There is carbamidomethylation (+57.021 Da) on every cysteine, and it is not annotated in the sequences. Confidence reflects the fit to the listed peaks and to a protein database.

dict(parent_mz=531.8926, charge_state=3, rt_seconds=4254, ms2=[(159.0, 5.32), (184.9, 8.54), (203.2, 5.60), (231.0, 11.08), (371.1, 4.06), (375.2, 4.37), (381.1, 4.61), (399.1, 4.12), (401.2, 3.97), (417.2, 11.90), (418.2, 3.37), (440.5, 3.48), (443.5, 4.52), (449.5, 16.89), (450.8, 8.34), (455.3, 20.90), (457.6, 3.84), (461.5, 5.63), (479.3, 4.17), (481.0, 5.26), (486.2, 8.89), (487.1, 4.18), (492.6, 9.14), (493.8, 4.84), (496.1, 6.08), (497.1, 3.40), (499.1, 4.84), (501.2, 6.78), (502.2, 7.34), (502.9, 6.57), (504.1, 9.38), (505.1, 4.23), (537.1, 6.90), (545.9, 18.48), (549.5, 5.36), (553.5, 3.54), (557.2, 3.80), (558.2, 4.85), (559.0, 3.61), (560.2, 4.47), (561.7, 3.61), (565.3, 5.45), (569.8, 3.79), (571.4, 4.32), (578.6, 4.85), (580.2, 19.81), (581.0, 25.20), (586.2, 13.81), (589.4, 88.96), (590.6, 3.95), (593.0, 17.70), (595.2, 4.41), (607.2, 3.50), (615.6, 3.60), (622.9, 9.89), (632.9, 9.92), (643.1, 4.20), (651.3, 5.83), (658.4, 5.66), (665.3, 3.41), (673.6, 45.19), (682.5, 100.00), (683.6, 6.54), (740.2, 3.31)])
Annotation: y5 595.2, y9 2+ 545.9, y10 2+ 589.4, y11 2+ 682.5, y11 3+ 455.3, b2 231.0, b4 504.1, b11 2+ 673.6, b12 3+ 492.6, y10-H2O 2+ 580.2, b4-H2O 486.2, b3 or y7 2+ 417.2, b4 isotope 505.1
Putative peptide: DDWSAWTHM(+15.99)KAET, very high
Modifications: oxidation on M9; Precursor error: -0.4 ppm; Matched intensity: 53%; Species: Schizosaccharomyces pombe; Measured neutral mass: 1592.656 Da; Order not fixed by the main ion series: A5-H8, M9-A11

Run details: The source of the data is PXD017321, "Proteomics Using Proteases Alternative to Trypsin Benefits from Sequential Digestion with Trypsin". Sampled organism(s): Schizosaccharomyces pombe OY26. Sample details: strain: oy26; material: whole cell lysate; extract: in-gel digest with AspN. The protease here was Asp-N. Precursors were fragmented using CID; instrument: LTQ Orbitrap Elite. Fragment masses are of low resolution, good to about 0.5 m/z.